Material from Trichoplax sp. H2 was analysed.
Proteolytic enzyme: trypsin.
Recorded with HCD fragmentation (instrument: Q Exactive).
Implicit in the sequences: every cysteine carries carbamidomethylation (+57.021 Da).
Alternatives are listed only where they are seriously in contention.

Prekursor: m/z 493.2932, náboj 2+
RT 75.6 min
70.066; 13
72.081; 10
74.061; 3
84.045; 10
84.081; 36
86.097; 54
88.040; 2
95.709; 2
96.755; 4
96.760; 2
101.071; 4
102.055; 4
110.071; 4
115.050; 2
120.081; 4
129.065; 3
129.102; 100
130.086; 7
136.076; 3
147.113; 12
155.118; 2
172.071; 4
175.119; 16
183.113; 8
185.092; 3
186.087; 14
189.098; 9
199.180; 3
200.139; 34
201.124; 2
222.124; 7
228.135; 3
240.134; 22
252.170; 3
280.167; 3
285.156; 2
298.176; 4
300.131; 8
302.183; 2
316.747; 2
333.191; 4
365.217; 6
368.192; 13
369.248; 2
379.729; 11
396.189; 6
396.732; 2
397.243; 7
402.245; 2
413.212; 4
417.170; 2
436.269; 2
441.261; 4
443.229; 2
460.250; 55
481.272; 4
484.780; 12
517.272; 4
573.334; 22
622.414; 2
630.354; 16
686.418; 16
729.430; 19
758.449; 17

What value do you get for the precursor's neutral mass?
984.572 Da, from (m/z − 1.00728) × 2.

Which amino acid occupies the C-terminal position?
R (arginine).

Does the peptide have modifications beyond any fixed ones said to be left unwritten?
No, nothing to report.

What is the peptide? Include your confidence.
#1 NIKLDNLR - near certain, 99%

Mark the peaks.
mz,ion
175.119,y1
402.245,y3
517.272,y4
630.354,y5
758.449,y6
379.729,y6²⁺
436.269,y7²⁺
228.135,b2
200.139,a2
484.780,precursor-NH3²⁺
84.081,immonium K-NH3
86.097,immonium L/I
88.040,immonium D
Further peaks fit a co-eluting peptide: GGGQIIPTSR, 2+, precursor 493.27. Ions: b2 115.050, b3 172.071, b4 300.131, b5 413.212, y4 460.250, y5 573.334, y6 686.418